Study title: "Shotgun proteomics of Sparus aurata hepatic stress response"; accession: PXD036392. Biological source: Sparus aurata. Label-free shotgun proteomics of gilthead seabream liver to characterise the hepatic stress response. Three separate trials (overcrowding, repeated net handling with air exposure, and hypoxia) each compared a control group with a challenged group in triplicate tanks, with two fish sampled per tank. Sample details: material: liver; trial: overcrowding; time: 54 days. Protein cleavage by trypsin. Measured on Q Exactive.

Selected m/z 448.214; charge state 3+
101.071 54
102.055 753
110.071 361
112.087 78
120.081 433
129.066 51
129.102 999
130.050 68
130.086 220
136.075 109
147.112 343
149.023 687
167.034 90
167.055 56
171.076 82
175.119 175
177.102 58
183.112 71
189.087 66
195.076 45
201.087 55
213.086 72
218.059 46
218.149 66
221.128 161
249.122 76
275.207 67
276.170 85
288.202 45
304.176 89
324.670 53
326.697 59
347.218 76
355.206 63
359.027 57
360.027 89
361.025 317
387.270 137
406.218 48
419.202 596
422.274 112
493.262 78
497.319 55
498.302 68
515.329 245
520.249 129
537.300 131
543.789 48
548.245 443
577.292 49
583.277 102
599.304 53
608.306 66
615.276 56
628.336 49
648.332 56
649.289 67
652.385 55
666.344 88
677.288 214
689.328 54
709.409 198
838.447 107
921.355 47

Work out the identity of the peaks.
imm. E at 102.055; imm. R-NH3 at 112.087; imm. F at 120.081; y1-H2O at 129.102; y1-NH3 at 130.086; y1 at 147.112; y2 at 275.207; b2 at 304.176; y5-H2O²⁺ at 324.670; b3 at 419.202; y3 at 422.274; a4 at 520.249; y4 at 537.300; b4 at 548.245; y5-H2O at 648.332; a5 at 649.289; y5 at 666.344; b5 at 677.288; b7 at 921.355

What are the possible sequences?
RFDEEEDFKK
Chance of being right: 0.99

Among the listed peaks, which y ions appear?
y1, y2, y3, y4 and y5.

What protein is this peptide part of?
Arginine--tRNA ligase, cytoplasmic (RARS1, A0A671U902), residues 287 to 296.

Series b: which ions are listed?
b2, b3, b4, b5 and b7.

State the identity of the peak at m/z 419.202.
That's b3 at m/z 419.202, in other words the first 3 residues (RFD), charge 1+.